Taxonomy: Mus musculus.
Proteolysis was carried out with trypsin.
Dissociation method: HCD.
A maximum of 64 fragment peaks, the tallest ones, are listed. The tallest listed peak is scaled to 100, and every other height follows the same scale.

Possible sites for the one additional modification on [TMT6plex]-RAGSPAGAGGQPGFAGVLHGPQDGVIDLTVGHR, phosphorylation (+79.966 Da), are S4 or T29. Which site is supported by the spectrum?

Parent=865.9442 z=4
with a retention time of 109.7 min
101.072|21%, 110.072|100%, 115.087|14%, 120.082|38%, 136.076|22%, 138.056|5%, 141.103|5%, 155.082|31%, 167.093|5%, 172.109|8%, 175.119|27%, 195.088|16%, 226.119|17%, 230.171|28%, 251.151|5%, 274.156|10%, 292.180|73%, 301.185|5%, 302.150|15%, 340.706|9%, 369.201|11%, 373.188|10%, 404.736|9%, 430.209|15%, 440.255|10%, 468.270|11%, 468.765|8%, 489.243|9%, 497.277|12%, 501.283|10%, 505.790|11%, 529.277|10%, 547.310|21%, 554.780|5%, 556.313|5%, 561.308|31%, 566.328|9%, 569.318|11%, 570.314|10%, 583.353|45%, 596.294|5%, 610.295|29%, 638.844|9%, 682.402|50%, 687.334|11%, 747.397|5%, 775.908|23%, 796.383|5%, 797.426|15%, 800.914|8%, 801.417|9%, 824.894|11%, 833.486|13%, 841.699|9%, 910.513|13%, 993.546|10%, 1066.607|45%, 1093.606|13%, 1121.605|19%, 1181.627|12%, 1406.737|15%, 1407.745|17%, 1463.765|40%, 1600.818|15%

The signal assigned to y6 at 682.402, y10 at 1066.607 and y14 at 1463.765 is compatible with S4 and not with T29. site: S4 | peptide: [TMT6plex]-RAGS[Phospho]PAGAGGQPGFAGVLHGPQDGVIDLTVGHR.

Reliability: high, 99%
Fragment assignments: {"175.119": "y1 +R", "369.201": "y3 +GH", "468.270": "y4 +V", "569.318": "y5 +T", "682.402": "y6 +L", "797.426": "y7 +D", "910.513": "y8 +I", "1066.607": "y10 +GV", "1181.627": "y11 +D", "1406.737": "y13 +PQ", "1463.765": "y14 +G", "1600.818": "y15 +H", "800.914": "y15++", "1121.605": "y22++", "489.243": "b8++", "610.295": "b11++ +GGQ", "687.334": "b13++ +PG", "796.383": "b15++ +FA", "824.894": "b16++ +G", "583.353": "b4-H3PO4", "292.180": "b4-H3PO4++", "340.706": "b5-H3PO4++", "404.736": "b7-H3PO4++", "440.255": "b8-H3PO4++", "468.765": "b9-H3PO4++", "993.546": "b10-H3PO4", "497.277": "b10-H3PO4++", "561.308": "b11-H3PO4++", "747.397": "b15-H3PO4++", "775.908": "b16-H3PO4++", "155.082": "int(PG)", "167.093": "int(HG-CO)", "195.088": "int(HG)", "226.119": "int(QP)", "251.151": "int(LH)", "302.150": "int(PGF)", "373.188": "int(PGFA)", "430.209": "int(QPGF)", "529.277": "int(PGFAGV)", "101.072": "immonium Q", "110.072": "immonium H", "120.082": "immonium F", "230.171": "cleaved tag", "801.417": "y15++ M+1", "1407.745": "y13 M+1"}